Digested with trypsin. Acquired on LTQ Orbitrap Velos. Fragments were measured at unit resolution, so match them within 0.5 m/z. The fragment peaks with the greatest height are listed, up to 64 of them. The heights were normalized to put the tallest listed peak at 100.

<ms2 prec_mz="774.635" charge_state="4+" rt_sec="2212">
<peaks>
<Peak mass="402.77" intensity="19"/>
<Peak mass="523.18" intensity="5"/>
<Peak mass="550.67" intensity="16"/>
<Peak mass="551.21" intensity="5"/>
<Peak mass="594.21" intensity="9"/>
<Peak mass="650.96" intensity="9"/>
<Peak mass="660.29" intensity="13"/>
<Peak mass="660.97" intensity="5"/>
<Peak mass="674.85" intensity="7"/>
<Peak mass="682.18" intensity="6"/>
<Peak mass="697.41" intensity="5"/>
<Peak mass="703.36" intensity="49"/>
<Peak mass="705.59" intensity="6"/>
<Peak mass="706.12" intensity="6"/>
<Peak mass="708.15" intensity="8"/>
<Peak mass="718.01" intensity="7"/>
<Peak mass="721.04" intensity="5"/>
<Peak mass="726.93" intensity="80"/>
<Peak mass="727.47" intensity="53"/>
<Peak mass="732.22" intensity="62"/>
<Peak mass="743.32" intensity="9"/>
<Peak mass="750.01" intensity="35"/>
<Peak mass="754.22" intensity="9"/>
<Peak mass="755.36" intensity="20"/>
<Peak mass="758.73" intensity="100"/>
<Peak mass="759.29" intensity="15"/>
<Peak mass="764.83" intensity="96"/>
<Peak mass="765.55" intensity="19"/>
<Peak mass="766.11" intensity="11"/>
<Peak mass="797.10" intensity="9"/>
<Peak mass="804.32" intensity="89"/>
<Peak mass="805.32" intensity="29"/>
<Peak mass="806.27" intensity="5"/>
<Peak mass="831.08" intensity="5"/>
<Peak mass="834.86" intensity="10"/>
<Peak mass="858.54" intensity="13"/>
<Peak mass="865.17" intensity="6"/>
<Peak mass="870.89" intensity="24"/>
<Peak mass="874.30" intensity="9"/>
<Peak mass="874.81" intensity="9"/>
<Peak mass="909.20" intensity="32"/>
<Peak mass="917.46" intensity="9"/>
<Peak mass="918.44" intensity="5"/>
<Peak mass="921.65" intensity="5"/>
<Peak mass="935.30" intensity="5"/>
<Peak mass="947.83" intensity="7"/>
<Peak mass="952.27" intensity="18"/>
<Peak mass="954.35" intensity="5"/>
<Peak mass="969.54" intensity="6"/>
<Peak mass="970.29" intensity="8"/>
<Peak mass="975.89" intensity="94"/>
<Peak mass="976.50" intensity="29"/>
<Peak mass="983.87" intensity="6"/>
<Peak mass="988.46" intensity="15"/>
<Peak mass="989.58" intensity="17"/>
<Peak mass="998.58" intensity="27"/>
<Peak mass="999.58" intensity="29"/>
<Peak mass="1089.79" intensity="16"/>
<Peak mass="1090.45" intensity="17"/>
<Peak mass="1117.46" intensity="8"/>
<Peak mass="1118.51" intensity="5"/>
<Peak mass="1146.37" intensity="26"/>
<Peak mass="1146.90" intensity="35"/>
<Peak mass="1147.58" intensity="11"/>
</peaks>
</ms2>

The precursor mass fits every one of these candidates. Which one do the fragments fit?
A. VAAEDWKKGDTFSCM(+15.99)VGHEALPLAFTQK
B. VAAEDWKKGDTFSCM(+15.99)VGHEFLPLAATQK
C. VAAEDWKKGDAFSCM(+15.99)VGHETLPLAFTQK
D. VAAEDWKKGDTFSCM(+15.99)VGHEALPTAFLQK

Candidate A. b and y ions matched in the spectrum: 33 for A, 21 for B, 25 for C and 29 for D.

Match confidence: 0.98
Labelled peaks: b(21)+++ = 764.83, y(26)+++ = 975.89, y(7)+ = 804.32, b(19)+++ = 703.36, b(21)++ = 1146.90, y(24)+++ = 909.20, y(7)+ M+1 = 805.32, y(18)++ = 998.58, y(23)+++ = 870.89, y(7)++ = 402.77, y(25)+++ = 952.27, b(20)++ = 1090.45, y(9)+ = 988.46, b(24)+++ = 858.54, y(8)+ = 917.46, y(16)++ = 874.30, y(5)+ = 594.21, y(10)+ = 1117.46, y(17)++ = 947.83, b(12)++ = 674.85, y(13)++ = 706.12, y(4)+ = 523.18, y(8)+ M+1 = 918.44, b(17)++ = 921.65, y(10)+ M+1 = 1118.51, y(15)++ = 831.08